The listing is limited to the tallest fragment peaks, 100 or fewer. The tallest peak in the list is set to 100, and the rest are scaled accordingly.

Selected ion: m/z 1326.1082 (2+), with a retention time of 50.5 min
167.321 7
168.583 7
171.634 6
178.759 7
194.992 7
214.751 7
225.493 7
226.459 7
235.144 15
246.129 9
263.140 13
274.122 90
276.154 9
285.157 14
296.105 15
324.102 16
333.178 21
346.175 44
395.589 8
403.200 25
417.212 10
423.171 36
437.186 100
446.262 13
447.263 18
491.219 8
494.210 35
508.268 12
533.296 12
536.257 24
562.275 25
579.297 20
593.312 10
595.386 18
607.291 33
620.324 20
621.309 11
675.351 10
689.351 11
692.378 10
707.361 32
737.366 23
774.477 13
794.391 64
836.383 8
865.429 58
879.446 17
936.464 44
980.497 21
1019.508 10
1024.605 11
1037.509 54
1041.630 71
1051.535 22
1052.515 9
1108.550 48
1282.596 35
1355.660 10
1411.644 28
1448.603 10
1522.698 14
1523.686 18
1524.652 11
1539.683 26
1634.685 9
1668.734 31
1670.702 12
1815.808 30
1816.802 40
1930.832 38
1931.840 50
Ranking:
1. LC[+57.0215]YVALDFEQEM[+15.9949]ATVASSSSLE[+57.0215]K: 40%
2. another sequence or form: 60%
Neutral mass: 2650.202 Da
Assignments:
ion	m/z
a2	246.129
b2	274.122
y2	333.178
int. C[+57.0215]YV	423.171
b3	437.186
y3	446.262
int. YVAL	447.263
int. C[+57.0215]YVA	494.210
y4	533.296
b4	536.257
a5	579.297
b5	607.291
y5	620.324
y6-18	689.351
y6	707.361
y7	794.391
y8	865.429
y14-18	1522.698
y14-17	1523.686
b14-17	1670.702
y17	1931.840

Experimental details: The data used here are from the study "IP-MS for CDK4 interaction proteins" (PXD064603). The sample is from Homo sapiens. Recorded for this sample: strain: HEK-293T; material: cells; genotype: Flag empty vector; treatment: anti-Flag immunoprecipitation; time: 48 h after transfection; extract: Flag M2-agarose pull-down, SDS-PAGE. Protein digestion was performed with trypsin. Fragment spectra were generated by HCD and measured on Orbitrap Fusion Lumos.